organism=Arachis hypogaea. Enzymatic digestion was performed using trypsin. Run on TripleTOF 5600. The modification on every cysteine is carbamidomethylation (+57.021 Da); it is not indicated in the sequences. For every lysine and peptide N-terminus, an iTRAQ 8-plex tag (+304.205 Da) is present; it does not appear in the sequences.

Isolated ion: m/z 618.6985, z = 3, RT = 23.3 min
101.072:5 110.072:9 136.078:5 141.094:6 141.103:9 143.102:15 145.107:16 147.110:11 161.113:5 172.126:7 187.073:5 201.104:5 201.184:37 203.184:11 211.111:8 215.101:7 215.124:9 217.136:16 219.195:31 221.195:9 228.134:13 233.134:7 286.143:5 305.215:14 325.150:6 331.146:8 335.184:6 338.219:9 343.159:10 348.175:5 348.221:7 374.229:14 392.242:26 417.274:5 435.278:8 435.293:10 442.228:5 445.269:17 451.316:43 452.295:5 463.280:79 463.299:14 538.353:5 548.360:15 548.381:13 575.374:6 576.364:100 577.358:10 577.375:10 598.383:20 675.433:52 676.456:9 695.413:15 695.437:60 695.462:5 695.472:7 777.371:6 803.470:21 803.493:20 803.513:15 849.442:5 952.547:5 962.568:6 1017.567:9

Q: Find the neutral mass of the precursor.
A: 1853.074 Da, obtained as 3 × (m/z − 1.00728).

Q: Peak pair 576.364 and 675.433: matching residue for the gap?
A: The observed gap, 99.069, agrees with the residue mass of valine (V), 99.068.

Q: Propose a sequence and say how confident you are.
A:
1. SAIVQVDAAPFK (confidence 99%)

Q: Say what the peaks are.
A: 451.316 -> y1; 598.383 -> y2; 695.437 -> y3; 348.221 -> y3^2; 952.547 -> y6; 392.242 -> b1; 463.280 -> b2; 576.364 -> b3; 675.433 -> b4; 803.493 -> b5; 445.269 -> b2-18; 215.101 -> int. VD; 228.134 -> int. VQ; 343.159 -> int. QVD; 442.228 -> int. VQVD; 101.072 -> imm. Q

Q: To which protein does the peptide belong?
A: 40S ribosomal protein S8 (Ahy_A02g009999, A0A445EIR2), residues 100 to 111; it is shared, with other genes numbering 4.

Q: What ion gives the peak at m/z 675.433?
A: m/z 675.433: b4, the first 4 residues (SAIV), charge 1+.